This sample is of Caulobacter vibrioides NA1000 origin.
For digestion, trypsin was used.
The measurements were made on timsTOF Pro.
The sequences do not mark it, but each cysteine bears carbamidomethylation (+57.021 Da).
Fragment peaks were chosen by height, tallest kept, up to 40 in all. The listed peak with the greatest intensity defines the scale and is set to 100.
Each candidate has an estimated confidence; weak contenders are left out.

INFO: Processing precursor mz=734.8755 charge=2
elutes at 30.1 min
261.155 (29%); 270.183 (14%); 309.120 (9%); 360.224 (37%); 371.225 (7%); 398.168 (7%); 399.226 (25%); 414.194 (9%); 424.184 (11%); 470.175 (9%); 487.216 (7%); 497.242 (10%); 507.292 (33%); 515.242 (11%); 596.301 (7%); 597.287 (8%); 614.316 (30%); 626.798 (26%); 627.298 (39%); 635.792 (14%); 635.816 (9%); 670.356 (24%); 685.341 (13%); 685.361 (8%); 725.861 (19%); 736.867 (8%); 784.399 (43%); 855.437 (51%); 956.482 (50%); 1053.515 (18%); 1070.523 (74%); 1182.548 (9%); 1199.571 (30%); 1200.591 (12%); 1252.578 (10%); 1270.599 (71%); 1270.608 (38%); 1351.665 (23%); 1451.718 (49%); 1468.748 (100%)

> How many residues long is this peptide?
A total of 14 residues.

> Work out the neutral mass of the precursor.
From (m/z − 1.00728) × 2 we get 1467.736 Da.

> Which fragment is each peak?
[(261.16, "y3"), (360.22, "y4"), (507.29, "y5"), (670.36, "y6"), (784.40, "y7"), (855.44, "y8"), (956.48, "y9"), (1070.52, "y10"), (1199.57, "y11"), (1270.61, "y12"), (685.34, "y13++"), (270.18, "b3"), (399.23, "b4"), (614.32, "b6"), (1182.55, "y11-NH3"), (626.80, "y12-H2O++"), (627.30, "y12-NH3++"), (1351.67, "y13-H2O"), (596.30, "b6-H2O"), (597.29, "b6-NH3"), (1468.75, "precursor")]

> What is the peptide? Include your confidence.
VVAENTANYFVGGK, 0.99

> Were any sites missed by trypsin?
None present.